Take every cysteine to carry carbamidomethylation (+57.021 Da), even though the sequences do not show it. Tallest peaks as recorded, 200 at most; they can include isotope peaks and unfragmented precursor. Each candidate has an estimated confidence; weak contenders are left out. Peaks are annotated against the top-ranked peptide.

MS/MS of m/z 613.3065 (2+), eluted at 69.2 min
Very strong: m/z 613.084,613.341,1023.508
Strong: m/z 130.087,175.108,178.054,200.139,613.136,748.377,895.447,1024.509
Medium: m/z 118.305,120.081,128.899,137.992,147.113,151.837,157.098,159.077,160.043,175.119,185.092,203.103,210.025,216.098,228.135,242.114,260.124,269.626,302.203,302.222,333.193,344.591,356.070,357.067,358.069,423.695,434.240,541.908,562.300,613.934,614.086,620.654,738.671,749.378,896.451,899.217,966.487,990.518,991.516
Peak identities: imm(F) at 120.081; y1-NH3 at 130.087; y1 at 147.113; internal TG at 159.077; a2 at 175.108; b2-H2O at 185.092; b2 at 203.103; b3-H2O at 242.114; b3 at 260.124; y2 at 333.193; y3 at 434.240; y4 at 562.300; y5 at 748.377; y5 iso1 at 749.378; y6 at 895.447; y6 iso1 at 896.451; y7 at 966.487; y8 at 1023.508; y8 iso1 at 1024.509
Proposed sequence: TTGAFWQTWK
Match confidence: firm
Molecular formula: C59H80N14O15; Monoisotopic mass: 1224.5928 Da; Bond coverage: 8 of 9; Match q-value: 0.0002; Protein: Pre-mRNA-splicing factor SYF1 (XAB2, Q9HCS7); Organism: Homo sapiens; Neutral mass: 1224.598 Da; Order not shown by the fragments: none

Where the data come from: Species of origin: Homo sapiens. Sample conditions: strain: NB4; material: cells; genotype: BirA* ligase only (control); extract: neutravidin pulldown of biotinylated proteins; method: BioID, label-free DDA, Q Exactive HF-X. Proteins were cut into peptides with trypsin. Fragmentation = HCD.